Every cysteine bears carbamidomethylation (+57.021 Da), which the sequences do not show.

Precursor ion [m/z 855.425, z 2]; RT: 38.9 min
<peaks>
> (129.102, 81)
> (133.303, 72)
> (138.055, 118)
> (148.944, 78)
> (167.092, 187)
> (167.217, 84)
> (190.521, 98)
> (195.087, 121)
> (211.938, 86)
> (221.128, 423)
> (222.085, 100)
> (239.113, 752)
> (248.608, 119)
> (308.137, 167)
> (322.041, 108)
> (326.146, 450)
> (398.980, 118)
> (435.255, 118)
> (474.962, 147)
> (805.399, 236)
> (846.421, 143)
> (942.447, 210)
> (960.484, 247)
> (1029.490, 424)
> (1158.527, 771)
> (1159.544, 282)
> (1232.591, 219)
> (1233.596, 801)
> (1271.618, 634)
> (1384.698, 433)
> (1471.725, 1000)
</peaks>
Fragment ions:
1471.725 → y12
1158.527 → y9
239.113 → b2
1271.618 → y10
326.146 → b3
1384.698 → y11
1029.490 → y8
805.399 → y6
942.447 → y7
308.137 → b3-H2O
846.421 → parent-H2O++
Rank 1: THSLLESHQQTLCR
Certainty: 99%
Modifications: only the fixed ones; Chemical formula: C70H116N24O24S; Matched intensity: 59%; Backbone bonds with an ion: 7 of 13; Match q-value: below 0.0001; Protein match: Large ribosomal subunit protein uL10m (MEDL_53438, A0A8S3U6I3); Position in protein: 220-233; Precursor neutral mass: 1708.835 Da; Order taken from the database: T1-H2, Q9-R14

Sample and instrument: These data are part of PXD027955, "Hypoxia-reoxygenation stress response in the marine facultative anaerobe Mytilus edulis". The material is from Mytilus edulis. The sample: material: digestive gland mitochondria; extract: phosphoprotein enrichment; treatment: hypoxia-reoxygenation (10 min anoxia, 15 min reoxygenation). Proteolysis: trypsin. The spectra were recorded on Q Exactive.